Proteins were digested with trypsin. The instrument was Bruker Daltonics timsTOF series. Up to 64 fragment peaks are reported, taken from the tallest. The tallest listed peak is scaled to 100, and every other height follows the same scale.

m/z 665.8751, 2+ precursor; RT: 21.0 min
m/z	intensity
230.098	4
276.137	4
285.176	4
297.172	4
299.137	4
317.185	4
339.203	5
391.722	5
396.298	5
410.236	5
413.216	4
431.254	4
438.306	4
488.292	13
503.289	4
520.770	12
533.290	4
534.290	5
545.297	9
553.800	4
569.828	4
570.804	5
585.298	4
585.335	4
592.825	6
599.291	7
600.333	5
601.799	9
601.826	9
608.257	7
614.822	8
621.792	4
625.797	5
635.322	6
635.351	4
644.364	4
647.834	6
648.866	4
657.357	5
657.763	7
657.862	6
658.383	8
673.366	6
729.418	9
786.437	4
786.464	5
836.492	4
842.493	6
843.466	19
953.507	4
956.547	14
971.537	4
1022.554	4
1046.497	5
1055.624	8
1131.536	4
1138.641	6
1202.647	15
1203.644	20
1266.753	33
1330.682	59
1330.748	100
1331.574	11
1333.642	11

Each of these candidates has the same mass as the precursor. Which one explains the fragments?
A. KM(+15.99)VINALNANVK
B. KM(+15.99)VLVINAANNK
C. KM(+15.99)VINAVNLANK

Choice A (KM(+15.99)VINALNANVK).

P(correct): 0.99
Explained peaks: {"b2": 276.137, "y4": 431.254, "b4": 488.292, "b10-H2O²⁺": 534.290, "y5": 545.297, "y11-CH4SO²⁺": 569.828, "b5-NH3": 585.298, "b11²⁺": 592.825, "y11²⁺": 601.826, "precursor-NH3²⁺": 657.357, "precursor-NH3²⁺ 13C": 657.862, "y6": 658.383, "b6": 673.366, "y7": 729.418, "b7": 786.464, "b8-CH4SO": 836.492, "y8": 843.466, "b9-H2O": 953.507, "y9": 956.547, "b9": 971.537, "y10": 1055.624, "y11": 1202.647, "y11 13C": 1203.644, "precursor": 1330.748}